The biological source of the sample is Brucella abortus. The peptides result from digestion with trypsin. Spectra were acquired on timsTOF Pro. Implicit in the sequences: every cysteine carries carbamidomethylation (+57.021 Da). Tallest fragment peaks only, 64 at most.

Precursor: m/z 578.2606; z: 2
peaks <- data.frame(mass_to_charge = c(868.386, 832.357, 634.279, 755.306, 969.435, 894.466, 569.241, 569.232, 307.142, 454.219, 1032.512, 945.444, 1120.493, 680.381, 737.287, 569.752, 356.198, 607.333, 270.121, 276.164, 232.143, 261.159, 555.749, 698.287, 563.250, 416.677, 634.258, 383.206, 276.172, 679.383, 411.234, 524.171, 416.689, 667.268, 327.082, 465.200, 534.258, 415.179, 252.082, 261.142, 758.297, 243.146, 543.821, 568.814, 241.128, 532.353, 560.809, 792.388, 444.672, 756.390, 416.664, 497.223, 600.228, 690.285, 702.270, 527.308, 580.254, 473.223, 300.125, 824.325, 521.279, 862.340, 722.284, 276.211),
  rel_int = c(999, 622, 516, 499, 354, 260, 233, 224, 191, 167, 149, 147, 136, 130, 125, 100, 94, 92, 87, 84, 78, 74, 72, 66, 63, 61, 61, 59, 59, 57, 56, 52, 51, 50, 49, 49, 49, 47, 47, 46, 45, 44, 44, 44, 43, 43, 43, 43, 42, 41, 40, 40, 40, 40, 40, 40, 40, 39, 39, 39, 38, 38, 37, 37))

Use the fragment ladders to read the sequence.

A precursor at m/z 578.2606 with charge 2+ means a neutral mass of 1154.507 Da.

Starting from water plus a proton (19.018), the y series reads from the C-terminus:
y2 307.142: +288.124 = tentatively C(+57.02) + K, order unknown
y3 454.219: +147.077 = F
y4 569.241: +115.022 = D
y5 698.287: +129.046 = E
y6 755.306: +57.019 = G
y7 868.386: +113.080 = L/I
y8 969.435: +101.049 = T
How far from the last y ion to MH+? 186.08 = W

What the steps support is WTLGEDF<gap 288.124>; they leave the rest open. Leu and Ile weigh the same, so both are written L.

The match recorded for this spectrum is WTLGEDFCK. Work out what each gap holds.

- C[Carbamidomethyl]K: calculated 288.126, observed 288.124
Its calculated mass is 1154.507 Da, and the precursor gives 1154.507.

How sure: 0.99
Labelled peaks:
  307.142 y2
  454.219 y3
  569.241 y4
  698.287 y5
  755.306 y6
  868.386 y7
  969.435 y8
  737.287 y6-H2O
  270.121 b2-H2O
  383.206 b3-H2O
  569.752 precursor-NH3++